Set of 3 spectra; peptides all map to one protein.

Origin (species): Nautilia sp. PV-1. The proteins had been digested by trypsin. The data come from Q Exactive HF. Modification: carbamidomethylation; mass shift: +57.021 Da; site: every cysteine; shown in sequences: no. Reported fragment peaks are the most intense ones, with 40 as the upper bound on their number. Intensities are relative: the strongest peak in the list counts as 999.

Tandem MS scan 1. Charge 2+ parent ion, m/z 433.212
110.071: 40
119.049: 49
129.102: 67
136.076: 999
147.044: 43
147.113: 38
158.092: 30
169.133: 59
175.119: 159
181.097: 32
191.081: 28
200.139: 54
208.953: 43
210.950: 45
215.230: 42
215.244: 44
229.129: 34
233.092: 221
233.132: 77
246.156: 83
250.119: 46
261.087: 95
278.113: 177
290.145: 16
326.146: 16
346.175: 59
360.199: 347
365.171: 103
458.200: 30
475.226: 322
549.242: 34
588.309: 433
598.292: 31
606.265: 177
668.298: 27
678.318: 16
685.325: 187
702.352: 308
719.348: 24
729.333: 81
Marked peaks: 175.12 y1 | 246.16 y2 | 360.20 y3 | 475.23 y4 | 588.31 y5 | 702.35 y6 | 278.11 b2 | 158.09 y1-NH3 | 229.13 y2-NH3 | 458.20 y4-NH3 | 685.33 y6-NH3 | 261.09 b2-NH3 | 250.12 a2 | 136.08 Y immonium
Best hit: YNIDNAR - very strong

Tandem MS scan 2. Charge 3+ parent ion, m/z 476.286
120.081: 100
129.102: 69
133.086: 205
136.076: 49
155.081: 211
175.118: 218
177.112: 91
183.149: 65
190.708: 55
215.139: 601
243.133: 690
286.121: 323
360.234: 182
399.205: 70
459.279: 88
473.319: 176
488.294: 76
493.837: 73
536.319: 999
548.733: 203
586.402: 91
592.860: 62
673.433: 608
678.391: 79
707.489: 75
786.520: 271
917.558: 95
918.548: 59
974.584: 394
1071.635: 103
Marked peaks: 175.12 y1 | 360.23 y3 | 473.32 y4 | 586.40 y5 | 673.43 y6 | 786.52 y7 | 917.56 y8 | 459.28 y8^2 | 974.58 y9 | 1071.64 y10 | 536.32 y10^2 | 592.86 y11^2 | 243.13 b2 | 215.14 a2 | 155.08 internal-PG | 286.12 internal-PGM | 399.21 internal-LPGM
Best hit: IELPGMLSLLGKR - very strong

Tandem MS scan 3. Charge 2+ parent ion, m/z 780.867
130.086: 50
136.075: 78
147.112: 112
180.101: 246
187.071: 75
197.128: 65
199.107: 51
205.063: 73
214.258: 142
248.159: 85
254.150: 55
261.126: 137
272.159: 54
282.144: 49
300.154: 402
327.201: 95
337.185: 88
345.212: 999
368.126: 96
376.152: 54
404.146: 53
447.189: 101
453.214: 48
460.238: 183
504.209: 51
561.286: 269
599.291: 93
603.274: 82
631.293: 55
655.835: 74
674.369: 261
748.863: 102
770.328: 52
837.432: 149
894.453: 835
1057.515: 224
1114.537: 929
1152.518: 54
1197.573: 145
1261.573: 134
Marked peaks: 147.11 y1 | 248.16 y2 | 345.21 y3 | 460.24 y4 | 561.29 y5 | 674.37 y6 | 837.43 y7 | 894.45 y8 | 1057.52 y9 | 1114.54 y10 | 1261.57 y11 | 631.29 y11^2 | 187.07 b2 | 300.15 b3 | 447.19 b4 | 504.21 b5 | 130.09 y1-NH3 | 327.20 y3-H2O | 1197.57 y11-CH4SO | 599.29 y11-CH4SO^2 | 282.14 b3-H2O | 603.27 b6-CH4SO | 1152.52 b11-CH4SO | 272.16 a3 | 748.86 parent-CH4SO^2 | 199.11 internal-PT | 205.06 internal-M[+15.9949]G | 261.13 internal-LM[+15.9949] | 368.13 internal-M[+15.9949]GY | 376.15 internal-DLM[+15.9949] | 136.08 Y immonium
Best hit: ADLM[+15.9949]GYGYLTDPTK - very strong

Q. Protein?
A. Cytochrome D ubiquinol oxidase subunit I (NAMH_0093, B9L7C2, Nautilia profundicola).

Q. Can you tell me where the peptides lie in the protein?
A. YNIDNAR (163-169), IELPGMLSLLGKR (297-309), ADLMGYGYLTDPTK (384-397).

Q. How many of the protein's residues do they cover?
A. 6% coverage, from 34 of 524 residues.